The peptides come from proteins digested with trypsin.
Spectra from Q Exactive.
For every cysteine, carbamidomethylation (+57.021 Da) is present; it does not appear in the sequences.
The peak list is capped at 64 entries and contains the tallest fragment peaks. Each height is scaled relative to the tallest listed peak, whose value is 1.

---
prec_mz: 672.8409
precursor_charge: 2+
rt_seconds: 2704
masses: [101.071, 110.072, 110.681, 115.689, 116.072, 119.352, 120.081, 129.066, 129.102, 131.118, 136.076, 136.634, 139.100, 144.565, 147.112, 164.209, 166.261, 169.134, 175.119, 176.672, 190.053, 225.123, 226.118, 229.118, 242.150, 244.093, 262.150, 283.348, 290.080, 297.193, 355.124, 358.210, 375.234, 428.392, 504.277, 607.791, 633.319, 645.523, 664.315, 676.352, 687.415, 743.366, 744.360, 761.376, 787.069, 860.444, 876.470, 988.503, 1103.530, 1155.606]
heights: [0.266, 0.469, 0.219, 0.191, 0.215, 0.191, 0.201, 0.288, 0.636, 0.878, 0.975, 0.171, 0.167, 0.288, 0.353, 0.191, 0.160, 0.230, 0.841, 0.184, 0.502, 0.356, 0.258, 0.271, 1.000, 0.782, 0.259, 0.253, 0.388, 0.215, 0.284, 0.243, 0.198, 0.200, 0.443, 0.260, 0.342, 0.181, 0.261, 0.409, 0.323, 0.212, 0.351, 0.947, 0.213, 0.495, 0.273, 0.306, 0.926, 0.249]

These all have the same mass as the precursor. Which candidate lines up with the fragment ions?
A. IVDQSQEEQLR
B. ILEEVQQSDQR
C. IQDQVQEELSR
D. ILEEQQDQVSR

IQDQVQEELSR, candidate C.

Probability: 99%
Peak annotations:
101.07: Imm-Q
175.12: y(1)
225.12: b(2)-NH3
242.15: b(2)
244.09: QD internal
262.15: y(2)
358.21: y(3)-NH3
375.23: y(3)
504.28: y(4)
633.32: y(5)
743.37: y(6)-H2O
761.38: y(6)
860.44: y(7)
988.50: y(8)
1103.53: y(9)